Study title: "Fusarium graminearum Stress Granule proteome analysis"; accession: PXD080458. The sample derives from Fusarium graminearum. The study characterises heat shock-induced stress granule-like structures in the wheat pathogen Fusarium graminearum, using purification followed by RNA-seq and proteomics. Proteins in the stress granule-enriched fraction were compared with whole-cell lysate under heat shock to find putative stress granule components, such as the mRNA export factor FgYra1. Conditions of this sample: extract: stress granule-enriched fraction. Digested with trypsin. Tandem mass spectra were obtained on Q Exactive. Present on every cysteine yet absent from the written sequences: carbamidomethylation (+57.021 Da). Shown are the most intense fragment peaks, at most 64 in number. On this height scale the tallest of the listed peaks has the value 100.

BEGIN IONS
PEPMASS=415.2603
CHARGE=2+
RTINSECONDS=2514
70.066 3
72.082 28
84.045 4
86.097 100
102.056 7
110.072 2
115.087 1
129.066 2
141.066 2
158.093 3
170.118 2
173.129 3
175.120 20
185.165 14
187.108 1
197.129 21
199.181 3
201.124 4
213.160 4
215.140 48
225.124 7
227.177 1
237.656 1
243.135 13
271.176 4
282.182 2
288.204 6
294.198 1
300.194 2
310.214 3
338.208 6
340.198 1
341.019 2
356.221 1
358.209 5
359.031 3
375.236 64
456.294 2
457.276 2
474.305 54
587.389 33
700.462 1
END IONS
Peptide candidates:
1. ELLVSLR, high
Modifications: none; Precursor mass error: -1.0 ppm; Intensity explained: 92%; Species: Gibberella zeae; Precursor neutral mass: 828.506 Da
Identified fragments: 72.082 imm(V) | 84.045 imm(E-H2O) | 86.097 imm(L/I) | 102.056 a1 | 158.093 y1-NH3 | 173.129 int SL-CO | 175.120 y1 | 185.165 int LV-CO | 187.108 int VS | 199.181 int LL-CO | 201.124 int SL | 213.160 int LV | 215.140 a2 | 225.124 b2-H2O | 227.177 int LL | 237.656 y4^2 | 243.135 b2 | 271.176 y2-NH3 | 282.182 int LVS-H2O | 288.204 y2 | 294.198 y5^2 | 300.194 int LVS | 338.208 b3-H2O | 356.221 b3 | 358.209 y3-NH3 | 375.236 y3 | 456.294 y4-H2O | 457.276 y4-NH3 | 474.305 y4 | 587.389 y5